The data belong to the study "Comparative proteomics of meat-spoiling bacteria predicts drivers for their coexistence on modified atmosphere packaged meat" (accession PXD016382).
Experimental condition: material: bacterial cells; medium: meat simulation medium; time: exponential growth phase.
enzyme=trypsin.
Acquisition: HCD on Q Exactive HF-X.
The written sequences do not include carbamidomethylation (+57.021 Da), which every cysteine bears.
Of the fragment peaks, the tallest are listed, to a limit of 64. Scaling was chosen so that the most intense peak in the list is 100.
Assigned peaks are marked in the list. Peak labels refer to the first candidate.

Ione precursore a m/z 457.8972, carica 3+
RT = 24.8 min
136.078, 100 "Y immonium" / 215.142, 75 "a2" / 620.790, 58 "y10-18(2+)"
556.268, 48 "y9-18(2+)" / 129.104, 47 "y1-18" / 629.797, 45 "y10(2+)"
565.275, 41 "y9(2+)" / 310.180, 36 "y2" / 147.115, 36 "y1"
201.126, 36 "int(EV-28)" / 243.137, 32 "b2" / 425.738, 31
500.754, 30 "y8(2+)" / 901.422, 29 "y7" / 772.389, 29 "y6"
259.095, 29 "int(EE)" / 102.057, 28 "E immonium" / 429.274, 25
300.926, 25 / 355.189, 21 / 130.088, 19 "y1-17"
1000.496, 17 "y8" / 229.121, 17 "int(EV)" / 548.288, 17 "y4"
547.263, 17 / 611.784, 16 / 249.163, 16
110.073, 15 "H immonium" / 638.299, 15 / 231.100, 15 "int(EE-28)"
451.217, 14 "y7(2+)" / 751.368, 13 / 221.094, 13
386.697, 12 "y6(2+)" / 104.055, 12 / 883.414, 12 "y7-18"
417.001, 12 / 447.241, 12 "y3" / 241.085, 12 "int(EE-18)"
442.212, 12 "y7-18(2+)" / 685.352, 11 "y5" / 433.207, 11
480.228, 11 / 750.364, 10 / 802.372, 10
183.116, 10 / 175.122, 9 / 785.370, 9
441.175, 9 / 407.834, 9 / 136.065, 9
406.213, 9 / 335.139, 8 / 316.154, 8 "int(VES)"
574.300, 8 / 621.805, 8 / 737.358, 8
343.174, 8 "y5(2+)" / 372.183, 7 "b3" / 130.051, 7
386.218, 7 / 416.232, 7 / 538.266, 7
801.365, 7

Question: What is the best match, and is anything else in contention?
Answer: IEEVESHTHYK (prob. 99%)

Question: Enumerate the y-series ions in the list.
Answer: y1, y2, y3, y4, y5, y6, y7, y8, y9 and y10.

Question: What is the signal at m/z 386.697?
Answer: Ion: y6(2+). m/z: 386.697. Corresponds to the last 6 residues (SHTHYK), charge 2+.

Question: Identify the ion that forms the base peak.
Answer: The peak at m/z 136.078 is Y immonium: the immonium ion of tyrosine.